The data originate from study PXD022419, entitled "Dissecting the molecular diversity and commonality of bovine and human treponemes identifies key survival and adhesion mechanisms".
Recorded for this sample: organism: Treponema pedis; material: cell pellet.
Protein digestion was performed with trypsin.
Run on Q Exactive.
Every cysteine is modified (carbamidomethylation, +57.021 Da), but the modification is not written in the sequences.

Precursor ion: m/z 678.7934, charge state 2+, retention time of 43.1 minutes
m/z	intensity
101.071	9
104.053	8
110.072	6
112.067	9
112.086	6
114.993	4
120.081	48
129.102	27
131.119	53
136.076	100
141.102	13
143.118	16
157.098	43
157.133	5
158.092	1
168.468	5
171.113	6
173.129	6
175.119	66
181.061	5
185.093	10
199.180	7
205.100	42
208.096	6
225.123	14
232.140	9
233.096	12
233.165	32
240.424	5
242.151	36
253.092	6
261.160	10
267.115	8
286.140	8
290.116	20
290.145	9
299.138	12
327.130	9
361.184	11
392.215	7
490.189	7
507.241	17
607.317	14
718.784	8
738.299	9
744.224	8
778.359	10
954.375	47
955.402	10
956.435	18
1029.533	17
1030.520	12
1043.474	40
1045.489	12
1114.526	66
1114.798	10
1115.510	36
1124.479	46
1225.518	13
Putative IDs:
- TMGLSEFDDEGR	high, 99%
Modifications: none
Theoretical neutral mass: 1355.5663 Da
Error: +4.3 ppm
Intensity explained: 29%
Cleavages seen: 7 of 11
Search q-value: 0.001
Neutral mass: 1355.572 Da
Stretches of unproven order: T1-M2, S5-E6, F7-D9
Fragment assignments: 175.119 -> y1 +R | 232.140 -> y2 +G | 361.184 -> y3 +E | 738.299 -> y6 +FDD | 954.375 -> y8 +SE | 1124.479 -> y10 +GL | 233.096 -> b2 +TM | 290.116 -> b3 +G | 158.092 -> y1-NH3 | 205.100 -> a2 | 104.053 -> immonium M | 112.086 -> immonium R-NH3 | 120.081 -> immonium F